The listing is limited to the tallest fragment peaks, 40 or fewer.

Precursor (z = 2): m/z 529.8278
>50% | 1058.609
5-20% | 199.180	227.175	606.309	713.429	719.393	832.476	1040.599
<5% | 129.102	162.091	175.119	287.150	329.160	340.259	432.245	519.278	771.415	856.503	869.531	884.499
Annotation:
129.10: y(1)-H2O
199.18: a(2)
227.18: b(2)
340.26: b(3)
432.25: y(4)
519.28: y(5)
606.31: y(6)
719.39: y(7)
832.48: y(8)
Top candidate: LILISSPSTK [possible] or LIIISSPSTK [possible]
I/L variants: identical fragment masses.
Observed mass: 1057.641 Da

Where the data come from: The sample was taken from Nicotiana benthamiana. Protease: trypsin. Fragments with a clear isotope pattern were recalculated as singly charged ions.